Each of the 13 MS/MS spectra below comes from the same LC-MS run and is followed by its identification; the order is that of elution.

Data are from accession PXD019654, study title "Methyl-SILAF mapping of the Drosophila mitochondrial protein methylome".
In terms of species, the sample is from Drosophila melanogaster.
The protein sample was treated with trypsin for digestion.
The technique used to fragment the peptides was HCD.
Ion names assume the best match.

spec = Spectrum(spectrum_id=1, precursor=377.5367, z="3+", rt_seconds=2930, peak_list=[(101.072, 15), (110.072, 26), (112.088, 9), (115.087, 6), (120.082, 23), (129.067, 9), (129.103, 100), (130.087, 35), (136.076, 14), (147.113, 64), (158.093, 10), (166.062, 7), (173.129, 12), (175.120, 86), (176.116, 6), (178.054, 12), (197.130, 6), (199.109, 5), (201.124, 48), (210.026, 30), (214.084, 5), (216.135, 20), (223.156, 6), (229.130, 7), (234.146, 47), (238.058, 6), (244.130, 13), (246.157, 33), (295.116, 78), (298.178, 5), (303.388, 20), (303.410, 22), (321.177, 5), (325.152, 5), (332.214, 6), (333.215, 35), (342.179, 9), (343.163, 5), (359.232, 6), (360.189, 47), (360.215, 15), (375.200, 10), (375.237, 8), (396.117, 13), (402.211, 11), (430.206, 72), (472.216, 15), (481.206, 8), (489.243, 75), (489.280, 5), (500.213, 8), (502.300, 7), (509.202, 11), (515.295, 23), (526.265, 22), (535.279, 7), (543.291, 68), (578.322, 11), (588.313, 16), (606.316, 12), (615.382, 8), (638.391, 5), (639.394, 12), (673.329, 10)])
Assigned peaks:
| m/z | ion |
|---|---|
| 112.088 | immonium R-NH3 |
| 158.093 | y1-NH3 |
| 175.120 | y1 |
| 229.130 | y2-NH3 |
| 246.157 | y2 |
| 325.152 | int VNE-H2O |
| 343.163 | int VNE |
| 375.200 | y3 |
| 402.211 | a4 |
| 430.206 | b4 |
| 472.216 | y4-NH3 |
| 489.243 | y4 |
| 515.295 | a5 |
| 526.265 | b5-NH3 |
| 543.291 | b5 |
| 588.313 | y5 |
Interpretation: RGSELVNEAR (prob. 99%)
Calculated monoisotopic mass: 1129.5840 Da
Share of listed intensity explained: 35%
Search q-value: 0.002
Protein: RE01590p (Dmel\CG13126, Q9VL60)
Protein's organism: Drosophila melanogaster

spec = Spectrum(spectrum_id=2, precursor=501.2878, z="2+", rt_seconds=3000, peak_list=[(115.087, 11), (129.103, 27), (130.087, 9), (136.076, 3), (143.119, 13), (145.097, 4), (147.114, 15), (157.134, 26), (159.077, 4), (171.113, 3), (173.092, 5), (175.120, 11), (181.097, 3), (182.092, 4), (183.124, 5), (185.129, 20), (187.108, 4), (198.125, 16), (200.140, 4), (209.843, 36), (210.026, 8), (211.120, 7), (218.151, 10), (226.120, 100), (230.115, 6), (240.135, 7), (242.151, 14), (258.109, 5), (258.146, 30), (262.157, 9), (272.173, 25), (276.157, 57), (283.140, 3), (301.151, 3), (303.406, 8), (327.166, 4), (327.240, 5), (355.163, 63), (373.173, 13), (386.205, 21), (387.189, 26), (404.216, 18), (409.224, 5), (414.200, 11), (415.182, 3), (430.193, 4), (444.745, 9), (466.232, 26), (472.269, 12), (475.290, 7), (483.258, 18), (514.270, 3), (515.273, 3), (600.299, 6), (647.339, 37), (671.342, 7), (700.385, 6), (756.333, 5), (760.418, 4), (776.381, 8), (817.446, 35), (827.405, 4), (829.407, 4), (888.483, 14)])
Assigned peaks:
| m/z | ion |
|---|---|
| 129.103 | y1-H2O |
| 130.087 | y1-NH3 |
| 147.114 | y1 |
| 157.134 | a2 |
| 185.129 | b2 |
| 200.140 | y2-H2O |
| 218.151 | y2 |
| 242.151 | b3 |
| 301.151 | int GDK |
| 355.163 | int DKE-H2O |
| 373.173 | int DKE |
| 409.224 | y8++ |
| 430.193 | int GDKE |
| 444.745 | y9++ |
| 475.290 | y4 |
| 647.339 | y6 |
| 760.418 | y7 |
| 817.446 | y8 |
| 888.483 | y9 |
Interpretation: LAGIGDKEAK (prob. 99%)
Calculated monoisotopic mass: 1000.5553 Da
Share of listed intensity explained: 36%
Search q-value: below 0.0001

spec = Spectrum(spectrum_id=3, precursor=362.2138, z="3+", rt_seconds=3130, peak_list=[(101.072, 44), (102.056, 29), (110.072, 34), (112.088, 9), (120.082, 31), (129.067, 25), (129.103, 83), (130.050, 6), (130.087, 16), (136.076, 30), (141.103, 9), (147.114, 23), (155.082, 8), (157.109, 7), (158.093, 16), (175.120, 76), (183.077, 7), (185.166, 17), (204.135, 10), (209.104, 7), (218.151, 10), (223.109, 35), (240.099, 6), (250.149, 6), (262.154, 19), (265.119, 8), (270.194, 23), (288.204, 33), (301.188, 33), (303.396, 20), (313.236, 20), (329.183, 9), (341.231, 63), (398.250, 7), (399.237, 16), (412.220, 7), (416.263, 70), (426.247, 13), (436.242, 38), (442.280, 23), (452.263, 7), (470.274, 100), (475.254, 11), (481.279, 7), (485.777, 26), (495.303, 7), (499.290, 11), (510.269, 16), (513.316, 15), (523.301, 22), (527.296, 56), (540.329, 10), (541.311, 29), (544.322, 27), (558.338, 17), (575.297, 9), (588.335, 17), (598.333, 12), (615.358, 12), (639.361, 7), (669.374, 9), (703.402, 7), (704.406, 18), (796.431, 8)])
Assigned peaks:
| m/z | ion |
|---|---|
| 101.072 | immonium Q |
| 102.056 | immonium E |
| 112.088 | immonium R-NH3 |
| 157.109 | y1-H2O |
| 158.093 | y1-NH3 |
| 175.120 | y1 |
| 262.154 | b5-H2O++ |
| 270.194 | b2 |
| 288.204 | y2 |
| 313.236 | a3 |
| 341.231 | b3 |
| 398.250 | y3-H2O |
| 399.237 | y3-NH3 |
| 416.263 | y3 |
| 442.280 | a4 |
| 452.263 | b4-H2O |
| 470.274 | b4 |
| 513.316 | a5 |
| 523.301 | b5-H2O |
| 527.296 | y4-NH3 |
| 541.311 | b5 |
| 544.322 | y4 |
| 598.333 | y5-NH3 |
| 615.358 | y5 |
| 669.374 | b6 |
Interpretation: RLAEAQQLR (prob. 99%)
Calculated monoisotopic mass: 1083.6149 Da
Share of listed intensity explained: 53%
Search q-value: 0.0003
Protein: dihydrolipoyllysine-residue acetyltransferase (Dlat, Q9VM14)
Protein's organism: Drosophila melanogaster

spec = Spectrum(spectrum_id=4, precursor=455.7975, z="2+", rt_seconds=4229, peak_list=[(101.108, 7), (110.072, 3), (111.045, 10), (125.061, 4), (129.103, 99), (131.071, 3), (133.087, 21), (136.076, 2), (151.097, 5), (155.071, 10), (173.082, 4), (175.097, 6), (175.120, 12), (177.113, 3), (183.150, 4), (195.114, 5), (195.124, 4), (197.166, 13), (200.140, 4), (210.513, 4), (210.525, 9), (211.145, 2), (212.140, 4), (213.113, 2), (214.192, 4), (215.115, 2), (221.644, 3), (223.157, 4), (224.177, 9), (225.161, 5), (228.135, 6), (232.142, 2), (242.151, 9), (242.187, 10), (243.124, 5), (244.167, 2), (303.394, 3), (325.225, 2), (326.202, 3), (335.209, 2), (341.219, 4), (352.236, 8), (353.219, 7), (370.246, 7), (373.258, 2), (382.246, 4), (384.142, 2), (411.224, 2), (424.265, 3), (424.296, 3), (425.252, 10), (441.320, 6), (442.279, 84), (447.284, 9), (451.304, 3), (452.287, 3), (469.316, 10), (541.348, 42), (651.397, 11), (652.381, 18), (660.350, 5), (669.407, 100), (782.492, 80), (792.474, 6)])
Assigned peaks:
| m/z | ion |
|---|---|
| 101.108 | a1 |
| 175.120 | y1 |
| 183.150 | int PL-CO |
| 200.140 | int QV-CO |
| 211.145 | int PL |
| 214.192 | a2 |
| 215.115 | y2-NH3 |
| 221.644 | y4++ |
| 224.177 | b2-H2O |
| 225.161 | b2-NH3 |
| 228.135 | int QV |
| 232.142 | y2 |
| 242.151 | int LQ |
| 242.187 | b2 |
| 335.209 | y6++ |
| 341.219 | int LQV |
| 352.236 | b3-H2O |
| 353.219 | b3-NH3 |
| 370.246 | b3 |
| 425.252 | y4-NH3 |
| 441.320 | a4 |
| 442.279 | y4 |
| 447.284 | precursor-NH3++ |
| 451.304 | b4-H2O |
| 452.287 | b4-NH3 |
| 469.316 | b4 |
| 541.348 | y5 |
| 652.381 | y6-NH3 |
| 669.407 | y6 |
| 782.492 | y7 |
Interpretation: KLQVPLGR (prob. 99%)
Calculated monoisotopic mass: 909.5760 Da
Share of listed intensity explained: 64%
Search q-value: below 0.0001
Protein: Medium-chain acyl-CoA ligase ACSF2, mitochondrial (Acsf2, Q9VMR6)
Protein's organism: Drosophila melanogaster

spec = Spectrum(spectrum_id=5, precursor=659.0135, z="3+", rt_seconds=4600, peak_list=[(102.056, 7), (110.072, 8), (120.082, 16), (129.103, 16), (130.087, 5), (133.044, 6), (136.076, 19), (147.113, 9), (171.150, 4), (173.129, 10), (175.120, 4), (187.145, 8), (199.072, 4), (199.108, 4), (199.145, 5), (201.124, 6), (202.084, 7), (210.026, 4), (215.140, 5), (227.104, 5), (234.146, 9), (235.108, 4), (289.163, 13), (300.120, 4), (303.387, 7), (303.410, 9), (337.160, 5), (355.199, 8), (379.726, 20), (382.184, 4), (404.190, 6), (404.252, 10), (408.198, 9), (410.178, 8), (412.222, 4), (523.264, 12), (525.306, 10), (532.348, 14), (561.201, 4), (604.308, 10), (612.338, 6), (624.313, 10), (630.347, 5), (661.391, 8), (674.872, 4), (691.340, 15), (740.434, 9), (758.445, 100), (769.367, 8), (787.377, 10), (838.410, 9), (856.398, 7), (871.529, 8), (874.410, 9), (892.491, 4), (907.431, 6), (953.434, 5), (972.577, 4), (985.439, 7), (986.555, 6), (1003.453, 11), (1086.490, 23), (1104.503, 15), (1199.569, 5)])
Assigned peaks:
| m/z | ion |
|---|---|
| 102.056 | immonium E |
| 110.072 | immonium H |
| 129.103 | y1-H2O |
| 130.087 | y1-NH3 |
| 136.076 | immonium Y |
| 147.113 | y1 |
| 173.129 | int LS-CO |
| 187.145 | int LT-CO |
| 199.108 | int PE-CO |
| 201.124 | int LS |
| 202.084 | b2 |
| 215.140 | int LT |
| 227.104 | int PE |
| 234.146 | y2 |
| 355.199 | int PEK |
| 379.726 | y7++ |
| 382.184 | a4 |
| 404.252 | y4 |
| 410.178 | b4 |
| 412.222 | int PEKG |
| 523.264 | b5 |
| 525.306 | int PEKGL |
| 532.348 | y5 |
| 612.338 | int PEKGLS |
| 624.313 | b6 |
| 661.391 | y6 |
| 740.434 | y7-H2O |
| 758.445 | y7 |
| 769.367 | b7-H2O |
| 787.377 | b7 |
| 856.398 | b8-H2O |
| 871.529 | y8 |
| 874.410 | b8 |
| 972.577 | y9 |
| 985.439 | b9-H2O |
| 1003.453 | b9 |
| 1086.490 | b10-H2O |
| 1104.503 | b10 |
| 1199.569 | b11-H2O |
Interpretation: SNAHLTYSETLPEKGLSK (prob. 99%)
Calculated monoisotopic mass: 1974.0058 Da
Share of listed intensity explained: 73%
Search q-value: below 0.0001
Protein: Sphingosine-1-phosphate lyase (Sply, Q9V7Y2)
Protein's organism: Drosophila melanogaster

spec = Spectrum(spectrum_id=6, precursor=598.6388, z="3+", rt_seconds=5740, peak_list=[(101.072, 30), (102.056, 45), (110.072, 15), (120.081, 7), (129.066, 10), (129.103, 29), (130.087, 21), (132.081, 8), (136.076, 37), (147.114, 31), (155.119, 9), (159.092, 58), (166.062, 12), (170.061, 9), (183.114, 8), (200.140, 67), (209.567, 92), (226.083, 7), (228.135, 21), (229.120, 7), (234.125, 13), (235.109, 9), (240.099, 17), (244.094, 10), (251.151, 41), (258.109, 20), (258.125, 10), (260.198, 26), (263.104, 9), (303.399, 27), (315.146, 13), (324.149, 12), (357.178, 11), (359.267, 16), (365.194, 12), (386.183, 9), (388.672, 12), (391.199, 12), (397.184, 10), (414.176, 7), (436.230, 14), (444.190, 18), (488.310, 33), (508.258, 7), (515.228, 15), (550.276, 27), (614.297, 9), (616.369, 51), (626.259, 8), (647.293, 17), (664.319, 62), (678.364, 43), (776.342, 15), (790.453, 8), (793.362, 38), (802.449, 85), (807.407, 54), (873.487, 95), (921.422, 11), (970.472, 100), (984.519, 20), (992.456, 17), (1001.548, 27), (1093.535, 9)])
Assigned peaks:
| m/z | ion |
|---|---|
| 101.072 | immonium Q |
| 102.056 | immonium E |
| 110.072 | immonium H |
| 129.103 | y1-H2O |
| 130.087 | y1-NH3 |
| 147.114 | y1 |
| 159.092 | immonium W |
| 226.083 | int NE-H2O |
| 229.120 | int EV |
| 240.099 | int EQ-H2O |
| 244.094 | int NE |
| 251.151 | b2 |
| 258.109 | int EQ |
| 258.125 | int AW |
| 260.198 | y2 |
| 315.146 | int WQ |
| 324.149 | b6-NH3++ |
| 357.178 | int QEV |
| 359.267 | y3 |
| 365.194 | b3 |
| 386.183 | int QAW |
| 388.672 | b7-NH3++ |
| 397.184 | b7++ |
| 414.176 | int NANN |
| 436.230 | b4 |
| 444.190 | int WQE |
| 488.310 | y4 |
| 515.228 | int EQAW |
| 550.276 | b5 |
| 616.369 | y5 |
| 647.293 | b6-NH3 |
| 664.319 | b6 |
| 776.342 | b7-NH3 |
| 793.362 | b7 |
| 802.449 | y6 |
| 873.487 | y7 |
| 921.422 | b8 |
| 984.519 | y8-NH3 |
| 992.456 | b9 |
| 1001.548 | y8 |
Interpretation: IHNANNEQAWQEVLK (prob. 99%)
Calculated monoisotopic mass: 1792.8856 Da
Share of listed intensity explained: 63%
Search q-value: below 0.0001
Protein: Holocytochrome c-type synthase (Cchl, Q9VD55)
Protein's organism: Drosophila melanogaster

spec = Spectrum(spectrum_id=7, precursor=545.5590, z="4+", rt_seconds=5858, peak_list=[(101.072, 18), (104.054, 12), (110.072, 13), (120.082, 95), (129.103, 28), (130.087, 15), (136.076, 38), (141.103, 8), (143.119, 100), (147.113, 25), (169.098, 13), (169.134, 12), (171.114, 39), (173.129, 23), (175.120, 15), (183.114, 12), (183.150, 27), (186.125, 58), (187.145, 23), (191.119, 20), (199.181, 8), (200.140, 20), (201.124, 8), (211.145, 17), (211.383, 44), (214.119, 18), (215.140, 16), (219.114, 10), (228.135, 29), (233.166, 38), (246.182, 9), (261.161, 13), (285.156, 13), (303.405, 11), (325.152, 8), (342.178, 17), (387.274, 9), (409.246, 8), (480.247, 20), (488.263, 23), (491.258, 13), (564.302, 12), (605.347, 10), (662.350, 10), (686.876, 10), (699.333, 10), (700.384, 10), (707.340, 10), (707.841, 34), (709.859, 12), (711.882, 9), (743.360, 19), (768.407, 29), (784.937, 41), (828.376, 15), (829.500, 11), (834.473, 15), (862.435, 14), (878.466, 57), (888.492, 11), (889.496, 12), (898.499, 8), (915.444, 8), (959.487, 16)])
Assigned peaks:
| m/z | ion |
|---|---|
| 101.072 | immonium Q |
| 110.072 | immonium H |
| 129.103 | y1-H2O |
| 130.087 | y1-NH3 |
| 136.076 | immonium Y |
| 143.119 | a2 |
| 147.113 | y1 |
| 171.114 | b2 |
| 246.182 | y2 |
| 285.156 | b3 |
| 342.178 | int NVQ |
| 409.246 | y3 |
| 686.876 | y11++ |
| 784.937 | y13++ |
| 834.473 | y14++ |
| 889.496 | y15-H2O++ |
| 898.499 | y15++ |
Interpretation: AVNVQVPVHVDRPYPVYVK (prob. 99%)
Calculated monoisotopic mass: 2178.1950 Da
Share of listed intensity explained: 31%
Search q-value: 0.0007
Protein: HL02234p (Vajk3, Q9V3Z9)
Protein's organism: Drosophila melanogaster

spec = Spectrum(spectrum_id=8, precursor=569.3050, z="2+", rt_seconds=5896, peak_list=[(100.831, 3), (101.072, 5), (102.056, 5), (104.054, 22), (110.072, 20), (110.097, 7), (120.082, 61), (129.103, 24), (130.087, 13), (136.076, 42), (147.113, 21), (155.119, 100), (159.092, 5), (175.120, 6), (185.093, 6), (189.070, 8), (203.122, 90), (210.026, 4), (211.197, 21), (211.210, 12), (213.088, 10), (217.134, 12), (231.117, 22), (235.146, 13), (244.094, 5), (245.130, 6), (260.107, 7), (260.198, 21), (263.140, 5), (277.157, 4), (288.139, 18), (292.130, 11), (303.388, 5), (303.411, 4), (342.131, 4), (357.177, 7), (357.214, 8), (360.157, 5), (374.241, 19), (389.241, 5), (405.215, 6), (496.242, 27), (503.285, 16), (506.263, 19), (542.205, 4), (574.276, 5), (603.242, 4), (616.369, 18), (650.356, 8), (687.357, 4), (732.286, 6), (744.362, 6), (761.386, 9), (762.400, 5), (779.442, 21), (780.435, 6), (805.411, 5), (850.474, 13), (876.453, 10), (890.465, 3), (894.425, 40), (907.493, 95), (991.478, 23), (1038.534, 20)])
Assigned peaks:
| m/z | ion |
|---|---|
| 102.056 | immonium E |
| 104.054 | immonium M |
| 129.103 | y1-H2O |
| 130.087 | y1-NH3 |
| 136.076 | immonium Y |
| 147.113 | y1 |
| 189.070 | int MG |
| 203.122 | a2 |
| 231.117 | b2 |
| 244.094 | int EN |
| 260.107 | int MGA |
| 260.198 | y2 |
| 277.157 | int YL |
| 288.139 | b3 |
| 292.130 | int GAY |
| 357.177 | int LEN |
| 357.214 | y3-NH3 |
| 374.241 | y3 |
| 405.215 | int GAYL |
| 503.285 | y4 |
| 616.369 | y5 |
| 762.400 | y6-NH3 |
| 850.474 | y7 |
| 890.465 | y8-NH3 |
| 907.493 | y8 |
| 1038.534 | y9 |
Interpretation: VMGAYLENLK (prob. 99%)
Calculated monoisotopic mass: 1136.5900 Da
Share of listed intensity explained: 50%
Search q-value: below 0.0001
Protein: Enoyl-CoA delta isomerase 1, mitochondrial (Dmel\CG4594, Q9VL67)
Protein's organism: Drosophila melanogaster
Probable second peptide in the scan: FPDENFELK, charge 2, m/z 569.78; its peaks: b2 245.130, b3 360.157, y3 389.241, b5 603.242, y5 650.356, y7 894.425, y8 991.478

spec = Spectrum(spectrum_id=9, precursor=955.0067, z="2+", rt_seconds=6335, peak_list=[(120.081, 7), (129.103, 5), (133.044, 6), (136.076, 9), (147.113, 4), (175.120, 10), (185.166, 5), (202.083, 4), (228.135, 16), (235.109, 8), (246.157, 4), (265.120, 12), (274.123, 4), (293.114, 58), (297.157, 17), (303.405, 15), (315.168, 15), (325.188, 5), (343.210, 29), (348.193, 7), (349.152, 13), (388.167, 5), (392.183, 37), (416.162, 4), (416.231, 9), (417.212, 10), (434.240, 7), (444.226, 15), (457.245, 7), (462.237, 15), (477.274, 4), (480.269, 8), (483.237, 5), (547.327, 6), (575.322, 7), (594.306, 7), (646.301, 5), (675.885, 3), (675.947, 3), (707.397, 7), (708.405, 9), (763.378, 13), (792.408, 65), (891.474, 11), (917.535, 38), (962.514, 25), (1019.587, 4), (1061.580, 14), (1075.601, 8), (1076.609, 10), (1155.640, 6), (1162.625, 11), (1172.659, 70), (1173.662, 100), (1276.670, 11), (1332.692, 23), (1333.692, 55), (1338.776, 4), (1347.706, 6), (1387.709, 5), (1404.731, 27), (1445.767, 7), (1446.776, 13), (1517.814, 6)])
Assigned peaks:
| m/z | ion |
|---|---|
| 120.081 | immonium F |
| 129.103 | y1-H2O |
| 136.076 | immonium Y |
| 147.113 | y1 |
| 265.120 | a2 |
| 293.114 | b2 |
| 392.183 | b3 |
| 457.245 | y3 |
| 483.237 | int PTHF |
| 594.306 | y4 |
| 646.301 | int PTHFY |
| 792.408 | y6 |
| 891.474 | y7 |
| 962.514 | y8 |
| 1061.580 | y9 |
| 1162.625 | y10 |
| 1276.670 | y11 |
| 1347.706 | y12 |
| 1387.709 | y13-NH3 |
| 1404.731 | y13 |
| 1517.814 | y14 |
Interpretation: YEVIGANTVAVPTHFYK (prob. 90%)
Calculated monoisotopic mass: 1907.9781 Da
Share of listed intensity explained: 35%
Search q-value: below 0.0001
Protein: Endonuclease (EndoG, Q7JXB9)
Protein's organism: Drosophila melanogaster
Probable second peptide in the scan: LNSFIC[+57.0215]PGTPIGGLHPAR, charge 2, m/z 954.01; its peaks: y1 175.120, b2 228.135, y2 246.157, b3 315.168, y3 343.210, b4 462.237, y4 480.269, b5 575.322, y7 707.397, y9 917.535, y11 1075.601, y12 1172.659, y13 1332.692, y14 1445.767

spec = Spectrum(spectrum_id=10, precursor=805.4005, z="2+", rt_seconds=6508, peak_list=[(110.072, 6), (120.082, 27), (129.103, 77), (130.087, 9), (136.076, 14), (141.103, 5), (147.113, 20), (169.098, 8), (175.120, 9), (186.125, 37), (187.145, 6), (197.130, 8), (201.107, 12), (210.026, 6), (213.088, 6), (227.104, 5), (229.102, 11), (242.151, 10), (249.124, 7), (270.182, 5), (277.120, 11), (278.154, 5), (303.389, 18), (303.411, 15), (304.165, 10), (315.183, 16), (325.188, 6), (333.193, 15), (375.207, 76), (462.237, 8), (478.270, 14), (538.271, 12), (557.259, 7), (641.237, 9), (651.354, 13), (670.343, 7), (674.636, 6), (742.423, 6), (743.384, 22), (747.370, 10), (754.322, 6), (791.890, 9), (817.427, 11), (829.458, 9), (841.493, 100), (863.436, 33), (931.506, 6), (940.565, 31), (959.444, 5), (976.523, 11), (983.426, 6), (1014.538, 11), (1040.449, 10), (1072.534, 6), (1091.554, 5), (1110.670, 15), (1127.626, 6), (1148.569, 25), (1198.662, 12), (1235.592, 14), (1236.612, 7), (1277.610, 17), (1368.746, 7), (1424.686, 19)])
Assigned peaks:
| m/z | ion |
|---|---|
| 120.082 | immonium F |
| 129.103 | y1-H2O |
| 130.087 | y1-NH3 |
| 136.076 | immonium Y |
| 147.113 | y1 |
| 169.098 | b2-NH3 |
| 186.125 | b2 |
| 201.107 | int PM-CO |
| 213.088 | int PD |
| 229.102 | int PM |
| 249.124 | int FE-CO |
| 277.120 | int FE |
| 278.154 | y2 |
| 315.183 | b3-H2O |
| 333.193 | b3 |
| 375.207 | y3 |
| 462.237 | b4 |
| 538.271 | y4 |
| 651.354 | y5 |
| 747.370 | b7 |
| 863.436 | y7 |
| 959.444 | b9 |
| 976.523 | y8 |
| 1072.534 | b10 |
| 1091.554 | y9 |
| 1148.569 | y10 |
| 1235.592 | b11 |
| 1277.610 | y11 |
| 1424.686 | y12 |
Interpretation: GKFEGDLPDLYPMK (prob. 99%)
Calculated monoisotopic mass: 1608.7858 Da
Share of listed intensity explained: 55%
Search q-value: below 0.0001

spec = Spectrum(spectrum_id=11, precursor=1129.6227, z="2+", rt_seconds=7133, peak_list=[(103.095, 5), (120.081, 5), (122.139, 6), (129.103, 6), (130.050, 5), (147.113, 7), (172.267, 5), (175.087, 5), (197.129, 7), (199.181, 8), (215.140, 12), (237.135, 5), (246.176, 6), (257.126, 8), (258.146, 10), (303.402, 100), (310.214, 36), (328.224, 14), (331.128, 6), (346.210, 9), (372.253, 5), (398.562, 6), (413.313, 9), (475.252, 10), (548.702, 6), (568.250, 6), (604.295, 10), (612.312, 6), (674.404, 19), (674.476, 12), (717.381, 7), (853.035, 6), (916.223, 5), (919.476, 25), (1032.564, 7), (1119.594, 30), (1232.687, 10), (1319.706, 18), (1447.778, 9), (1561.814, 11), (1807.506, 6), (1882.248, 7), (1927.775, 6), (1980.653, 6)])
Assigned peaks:
| m/z | ion |
|---|---|
| 129.103 | y1-H2O |
| 147.113 | y1 |
| 197.129 | b2-H2O |
| 215.140 | b2 |
| 257.126 | int QQ |
| 258.146 | y2-NH3 |
| 310.214 | b3-H2O |
| 328.224 | b3 |
| 346.210 | y3 |
| 475.252 | y4 |
| 604.295 | y5 |
| 717.381 | y6 |
| 919.476 | y8 |
| 1032.564 | y9 |
| 1119.594 | y10 |
| 1232.687 | y11 |
| 1319.706 | y12 |
| 1447.778 | y13 |
| 1561.814 | y14 |
Interpretation: ITLIQQNQSISITTLEEAQK (prob. 99%)
Calculated monoisotopic mass: 2257.2165 Da
Share of listed intensity explained: 48%
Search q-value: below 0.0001
Protein: Mitochondrial translation initiation factor 3, isoform C (mIF3, A0A384ZD34)
Protein's organism: Drosophila melanogaster

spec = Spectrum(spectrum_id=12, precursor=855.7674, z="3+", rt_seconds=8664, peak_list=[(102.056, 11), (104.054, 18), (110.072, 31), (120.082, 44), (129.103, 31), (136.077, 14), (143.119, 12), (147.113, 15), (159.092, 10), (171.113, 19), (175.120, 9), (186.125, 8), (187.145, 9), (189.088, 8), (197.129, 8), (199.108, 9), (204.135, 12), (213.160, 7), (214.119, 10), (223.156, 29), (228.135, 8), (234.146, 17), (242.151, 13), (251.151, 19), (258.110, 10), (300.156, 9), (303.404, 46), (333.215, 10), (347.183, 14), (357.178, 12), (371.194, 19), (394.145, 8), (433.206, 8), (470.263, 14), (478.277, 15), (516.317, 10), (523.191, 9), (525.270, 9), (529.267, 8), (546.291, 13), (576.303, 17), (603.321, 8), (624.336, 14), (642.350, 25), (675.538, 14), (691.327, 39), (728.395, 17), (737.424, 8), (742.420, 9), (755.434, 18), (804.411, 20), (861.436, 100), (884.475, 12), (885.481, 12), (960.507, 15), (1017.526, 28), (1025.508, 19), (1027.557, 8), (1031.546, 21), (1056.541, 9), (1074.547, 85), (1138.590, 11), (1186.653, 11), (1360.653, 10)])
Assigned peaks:
| m/z | ion |
|---|---|
| 102.056 | immonium E |
| 104.054 | immonium M |
| 120.082 | immonium F |
| 129.103 | y1-H2O |
| 143.119 | a2 |
| 147.113 | y1 |
| 171.113 | b2 |
| 214.119 | int GGV |
| 228.135 | int IGG |
| 234.146 | y2 |
| 242.151 | b3 |
| 258.110 | int GAE |
| 300.156 | int AEV |
| 333.215 | y3 |
| 357.178 | int GAEV |
| 371.194 | b4 |
| 394.145 | int FMD |
| 470.263 | b5 |
| 523.191 | int EFMD |
| 529.267 | y11-NH3++ |
| 576.303 | y5 |
| 624.336 | b7-H2O |
| 642.350 | b7 |
| 691.327 | y6 |
| 737.424 | b8-H2O |
| 755.434 | b8 |
| 804.411 | y7 |
| 861.436 | y8 |
| 884.475 | b9 |
| 885.481 | b9 iso1 |
| 960.507 | y9 |
| 1017.526 | y10 |
| 1031.546 | b10 |
| 1056.541 | y11-H2O |
| 1074.547 | y11 |
| 1360.653 | b13-H2O |
Interpretation: LGAEVTAIEFMDTIGGVGIDNEVSK (prob. 99%)
Calculated monoisotopic mass: 2564.2680 Da
Share of listed intensity explained: 65%
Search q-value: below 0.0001
Protein: Dihydrolipoyl dehydrogenase (Dld, Q9VVL7)
Protein's organism: Drosophila melanogaster

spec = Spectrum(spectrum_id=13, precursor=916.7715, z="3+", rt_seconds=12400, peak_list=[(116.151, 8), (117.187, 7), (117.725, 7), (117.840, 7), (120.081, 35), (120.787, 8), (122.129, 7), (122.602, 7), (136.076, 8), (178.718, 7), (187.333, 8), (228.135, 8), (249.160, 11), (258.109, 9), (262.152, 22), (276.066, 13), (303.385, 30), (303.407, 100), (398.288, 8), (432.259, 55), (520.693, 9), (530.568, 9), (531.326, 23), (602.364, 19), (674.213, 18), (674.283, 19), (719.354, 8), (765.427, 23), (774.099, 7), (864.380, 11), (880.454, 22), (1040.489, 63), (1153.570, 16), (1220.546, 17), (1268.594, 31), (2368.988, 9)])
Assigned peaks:
| m/z | ion |
|---|---|
| 120.081 | immonium F |
| 136.076 | immonium Y |
| 228.135 | int VQ |
| 249.160 | a2 |
| 258.109 | int QE |
| 262.152 | y2 |
| 276.066 | int C[+57.0215]D |
| 432.259 | y4 |
| 531.326 | y5 |
| 602.364 | y6 |
| 765.427 | y7 |
| 864.380 | b8 |
| 880.454 | y8 |
| 1040.489 | y9 |
| 1153.570 | y10 |
| 1220.546 | b11 |
| 1268.594 | y11 |
Interpretation: IYSEGQGEVQEFIDIC[+57.0215]DYAVGLSR (prob. 90%)
Calculated monoisotopic mass: 2747.2749 Da
Share of listed intensity explained: 58%
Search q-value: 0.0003
Protein: aldehyde dehydrogenase (NAD(+)) (Aldh7A1, Q8SXQ1)
Protein's organism: Drosophila melanogaster